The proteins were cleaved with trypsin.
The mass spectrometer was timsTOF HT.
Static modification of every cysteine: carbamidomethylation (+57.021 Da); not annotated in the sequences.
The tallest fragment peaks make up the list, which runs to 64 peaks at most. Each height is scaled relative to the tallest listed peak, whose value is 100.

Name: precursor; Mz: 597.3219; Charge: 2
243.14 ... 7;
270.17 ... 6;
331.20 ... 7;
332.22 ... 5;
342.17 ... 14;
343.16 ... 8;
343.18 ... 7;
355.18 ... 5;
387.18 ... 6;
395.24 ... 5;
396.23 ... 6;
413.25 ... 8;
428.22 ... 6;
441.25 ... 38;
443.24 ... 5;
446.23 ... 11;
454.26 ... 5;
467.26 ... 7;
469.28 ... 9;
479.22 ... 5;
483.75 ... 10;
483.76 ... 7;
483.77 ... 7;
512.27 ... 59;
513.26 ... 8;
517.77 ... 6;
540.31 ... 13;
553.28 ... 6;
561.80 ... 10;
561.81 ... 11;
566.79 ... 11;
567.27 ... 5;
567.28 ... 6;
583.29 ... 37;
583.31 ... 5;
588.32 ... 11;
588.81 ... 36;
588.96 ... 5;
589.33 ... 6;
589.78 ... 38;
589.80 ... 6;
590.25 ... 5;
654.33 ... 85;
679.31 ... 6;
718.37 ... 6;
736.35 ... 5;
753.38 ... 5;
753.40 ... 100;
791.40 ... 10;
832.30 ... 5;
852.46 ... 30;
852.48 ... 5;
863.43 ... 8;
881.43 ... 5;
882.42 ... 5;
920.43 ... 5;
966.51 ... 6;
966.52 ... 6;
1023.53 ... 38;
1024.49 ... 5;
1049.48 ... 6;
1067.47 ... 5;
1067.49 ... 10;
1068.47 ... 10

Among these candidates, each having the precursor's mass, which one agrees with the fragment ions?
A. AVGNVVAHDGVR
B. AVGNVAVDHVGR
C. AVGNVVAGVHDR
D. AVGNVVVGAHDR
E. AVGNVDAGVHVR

Candidate A.

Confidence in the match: 0.99
Peaks accounted for: y4 at 446.23, y5 +H at 583.29, y6 +A at 654.33, y7 +V at 753.40, y8 +V at 852.46, y9 +N at 966.51, y9++ at 483.76, y10 +G at 1023.53, y10++ at 512.27, y11++ +V at 561.80, b4 at 342.17, b5 +V at 441.25, b6 +V at 540.31, b9 +AHD at 863.43, y4-H2O at 428.22, y11-NH3++ at 553.28, a5 at 413.25, precursor-H2O++ at 588.32, precursor-NH3++ at 588.81